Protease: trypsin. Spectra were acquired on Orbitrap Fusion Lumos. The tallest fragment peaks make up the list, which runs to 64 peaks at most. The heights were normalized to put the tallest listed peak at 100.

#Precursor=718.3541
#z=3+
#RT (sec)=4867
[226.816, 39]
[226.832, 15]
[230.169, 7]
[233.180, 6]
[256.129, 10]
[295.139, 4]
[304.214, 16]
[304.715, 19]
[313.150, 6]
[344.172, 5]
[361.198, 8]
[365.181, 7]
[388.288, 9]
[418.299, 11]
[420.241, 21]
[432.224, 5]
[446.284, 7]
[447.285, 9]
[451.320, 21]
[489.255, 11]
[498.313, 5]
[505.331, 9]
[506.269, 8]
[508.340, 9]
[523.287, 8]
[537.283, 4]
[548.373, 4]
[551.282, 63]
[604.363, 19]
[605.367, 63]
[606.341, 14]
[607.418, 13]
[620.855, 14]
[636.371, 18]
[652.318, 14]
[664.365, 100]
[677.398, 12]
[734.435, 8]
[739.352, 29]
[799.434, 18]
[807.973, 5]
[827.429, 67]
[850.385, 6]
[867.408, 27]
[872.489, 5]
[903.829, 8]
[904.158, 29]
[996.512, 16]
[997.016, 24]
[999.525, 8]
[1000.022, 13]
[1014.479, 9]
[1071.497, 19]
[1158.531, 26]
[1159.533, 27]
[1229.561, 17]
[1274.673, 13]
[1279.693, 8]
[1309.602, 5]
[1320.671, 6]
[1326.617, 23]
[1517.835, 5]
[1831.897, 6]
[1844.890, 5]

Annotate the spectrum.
{"y2": 361.198, "y3": 489.255, "y4": 652.318, "y5": 739.352, "y6": 867.408, "y7": 1014.479, "y8": 1071.497, "y9": 1158.531, "y10": 1229.561, "y11": 1326.617, "b1": 420.241, "b2": 551.282, "b3": 664.365, "b4": 827.429, "y2-NH3": 344.172, "y6-NH3": 850.385, "y11-NH3": 1309.602, "a2": 523.287, "a3": 636.371, "a4": 799.434, "internal PAS": 256.129, "internal PASG": 313.150, "y9 isotope": 1159.533}

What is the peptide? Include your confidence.
(+304.21)-DMLYPASGFQSYQWR
Estimated probability: 0.99
Alternatives: nothing close

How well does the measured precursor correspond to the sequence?
The deviation from the calculated m/z of 718.3530 is +1.5 ppm.

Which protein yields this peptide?
Tryptophan 2,3-dioxygenase (kynA, Q6MM37), residues 110 to 124.